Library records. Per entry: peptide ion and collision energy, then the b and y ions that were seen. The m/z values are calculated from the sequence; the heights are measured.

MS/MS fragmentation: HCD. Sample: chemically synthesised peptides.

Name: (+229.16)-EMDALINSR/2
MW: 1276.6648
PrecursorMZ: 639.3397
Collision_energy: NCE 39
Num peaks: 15
175.1190 57 y1
262.1510 16 y2
359.2128 50 b1
376.1939 10 y3
489.2780 9 y4
490.2533 12 b2
602.3621 9 y5
605.2802 92 b3
673.3992 100 y6
676.3173 84 b4
788.4261 15 y7
789.4014 94 b5
902.4855 20 b6
919.4666 25 y8
1016.5284 7 b7

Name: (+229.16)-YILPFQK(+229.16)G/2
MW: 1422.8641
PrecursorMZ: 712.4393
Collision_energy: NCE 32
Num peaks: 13
393.2336 32 b1
433.2972 8 y2
459.7841 1 y6++
506.3176 45 b2
561.3558 8 y3
619.4017 62 b3
674.9233 9 b7++
708.4242 7 y4
805.4769 100 y5
863.5228 3 b5
918.5610 31 y6
991.5814 3 b6
1031.6451 20 y7

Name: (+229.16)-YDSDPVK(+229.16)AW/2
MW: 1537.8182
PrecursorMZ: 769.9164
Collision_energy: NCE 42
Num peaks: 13
393.2336 12 b1
508.2605 33 b2
595.2925 8 b3
632.3529 8 b7++
633.3922 17 y3
667.8715 2 b8++
710.3195 100 b4
732.4606 4 y4
807.3722 9 b5
829.5134 39 y5
906.4406 12 b6
1031.5723 3 y7
1146.5992 2 y8

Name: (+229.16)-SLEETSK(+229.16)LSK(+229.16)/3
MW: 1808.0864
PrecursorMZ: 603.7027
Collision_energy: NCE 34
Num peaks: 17
317.2022 46 b1
376.2757 100 y1
430.2863 24 b2
463.3078 53 y2
467.3285 23 y4++
510.8445 31 y5++
559.3289 58 b3
561.3683 91 y6++
576.3918 47 y3
617.3582 75 b7++
625.8896 53 y7++
673.9002 41 b8++
688.3715 46 b4
690.4109 65 y8++
717.4162 23 b9++
746.9530 68 y9++
789.4192 18 b5

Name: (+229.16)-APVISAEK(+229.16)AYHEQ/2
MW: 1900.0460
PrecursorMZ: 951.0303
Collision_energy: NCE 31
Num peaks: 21
301.2073 100 b1
398.2601 5 b2
413.1779 22 y3
497.3285 20 b3
576.2413 7 y4
610.4125 15 b4
627.8947 5 b8++
647.2784 5 y5
663.4133 9 b9++
744.9449 19 b10++
800.9302 30 y12++
813.4744 33 b11++
877.9957 49 b12++
897.5243 11 b7
1004.5363 14 y6
1133.5789 7 y7
1204.6160 6 y8
1254.7822 5 b8
1291.6479 14 y9
1325.8193 8 b9
1600.8533 20 y12

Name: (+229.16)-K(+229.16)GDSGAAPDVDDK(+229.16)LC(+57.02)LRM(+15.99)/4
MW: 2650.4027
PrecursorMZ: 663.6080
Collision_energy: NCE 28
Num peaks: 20
294.2177 4 b1++
322.1544 1 y2
380.2419 85 b3++
423.7579 6 b4++
435.2384 1 y3
452.2686 3 b5++
487.7872 9 b6++
523.3057 24 b7++
533.3091 37 y6++
590.8226 37 y7++
629.3456 100 b9++
678.8798 3 b10++
686.3876 10 b14+++
697.8703 47 y9++
736.3933 36 b11++
739.7311 9 b15+++
777.4258 7 b16+++
793.9067 23 b12++
803.9102 6 y11++
946.9740 12 y15++

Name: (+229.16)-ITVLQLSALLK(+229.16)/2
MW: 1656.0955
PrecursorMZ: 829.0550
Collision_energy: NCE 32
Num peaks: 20
343.2543 96 b1
376.2757 99 y1
444.3019 60 b2
489.3598 60 y2
543.3704 92 b3
602.4438 42 y3
656.4544 93 b4
673.4810 47 y4
760.5130 100 y5
784.5130 87 b5
873.5970 73 y6
897.5970 66 b6
984.6291 47 b7
1001.6556 80 y7
1055.6663 28 b8
1114.7397 79 y8
1168.7502 47 b9
1213.8081 27 y9
1281.8344 33 b10
1314.8558 81 y10

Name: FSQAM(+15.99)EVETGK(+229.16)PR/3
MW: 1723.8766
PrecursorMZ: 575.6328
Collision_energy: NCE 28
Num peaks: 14
175.1190 3 y1
235.1077 15 b2
272.1717 5 y2
343.7292 2 y4++
363.1663 6 b3
394.2530 9 y5++
434.2034 5 b4
458.7743 20 y6++
508.3085 14 y7++
572.8298 31 y8++
646.3475 49 y9++
681.8661 100 y10++
745.8954 37 y11++
789.4114 25 y12++

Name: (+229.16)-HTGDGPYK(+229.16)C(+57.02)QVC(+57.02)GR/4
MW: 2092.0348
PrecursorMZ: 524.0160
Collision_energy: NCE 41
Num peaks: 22
175.1190 31 y1
184.1182 35 b1++
232.1404 24 y2
234.6420 22 b2++
263.1528 22 b3++
320.6662 42 b4++
349.1770 49 b5++
367.2291 100 b1
392.1711 69 y3
397.7034 31 b6++
468.2768 16 b2
485.2462 9 y10+++
491.2395 68 y4
525.2983 11 b3
568.7969 75 y7++
619.2980 28 y5
640.3252 70 b4
650.3286 62 y8++
697.3467 72 b5
698.8550 42 y9++
727.3657 47 y10++
779.3287 39 y6

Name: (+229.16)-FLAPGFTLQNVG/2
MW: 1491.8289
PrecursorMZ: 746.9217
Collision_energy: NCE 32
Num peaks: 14
175.1077 2 y2
289.1506 2 y3
377.2386 7 b1
417.2092 2 y4
490.3227 20 b2
561.3598 100 b3
658.4125 1 b4
715.4340 24 b5
862.5024 43 b6
932.4836 2 y9
963.5501 61 b7
1076.6342 31 b8
1204.6927 12 b9
1318.7357 4 b10